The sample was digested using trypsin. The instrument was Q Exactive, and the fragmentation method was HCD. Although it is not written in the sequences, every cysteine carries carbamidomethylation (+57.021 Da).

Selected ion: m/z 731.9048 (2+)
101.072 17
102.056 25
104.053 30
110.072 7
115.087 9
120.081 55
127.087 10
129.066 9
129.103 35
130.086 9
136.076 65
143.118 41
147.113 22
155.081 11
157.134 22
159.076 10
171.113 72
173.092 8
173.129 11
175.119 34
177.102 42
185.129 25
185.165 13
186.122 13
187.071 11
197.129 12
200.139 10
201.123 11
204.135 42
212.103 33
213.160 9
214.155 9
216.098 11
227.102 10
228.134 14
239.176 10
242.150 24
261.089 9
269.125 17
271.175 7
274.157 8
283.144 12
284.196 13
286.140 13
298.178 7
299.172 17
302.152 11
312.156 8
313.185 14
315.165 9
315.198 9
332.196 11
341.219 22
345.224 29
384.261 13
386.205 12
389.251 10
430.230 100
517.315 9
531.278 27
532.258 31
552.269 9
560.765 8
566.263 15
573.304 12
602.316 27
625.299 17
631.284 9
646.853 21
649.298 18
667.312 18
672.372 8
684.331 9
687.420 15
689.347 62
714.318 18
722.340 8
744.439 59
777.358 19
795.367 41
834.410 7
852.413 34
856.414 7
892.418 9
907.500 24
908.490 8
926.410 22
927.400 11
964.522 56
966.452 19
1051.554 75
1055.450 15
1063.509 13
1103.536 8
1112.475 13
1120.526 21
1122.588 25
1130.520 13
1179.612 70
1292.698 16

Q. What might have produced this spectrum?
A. AVIGASGYGGLQTIR
Estimated probability: 0.99

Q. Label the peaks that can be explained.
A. {"y1": 175.12, "y3": 389.25, "y4": 517.32, "y6": 687.42, "y7": 744.44, "y8": 907.50, "y9": 964.52, "y10": 1051.55, "y11": 1122.59, "y12": 1179.61, "y13": 1292.70, "y13^2": 646.85, "b2": 171.11, "b3": 284.20, "b4": 341.22, "y2-NH3": 271.18, "a2": 143.12, "internal GAS": 216.10, "internal GGL": 228.13, "internal IGA": 242.15, "internal GLQ": 299.17, "Imm-Q": 101.07, "Imm-Y": 136.08}

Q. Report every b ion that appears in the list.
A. b2, b3 and b4.

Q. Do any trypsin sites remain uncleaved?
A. None were missed.

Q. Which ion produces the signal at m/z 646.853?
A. The peak at m/z 646.853 belongs to y13^2, i.e. the last 13 residues (IGASGYGGLQTIR), charge 2+.

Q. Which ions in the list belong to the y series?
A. y1, y3, y4, y6, y7, y8, y9, y10, y11, y12 and y13.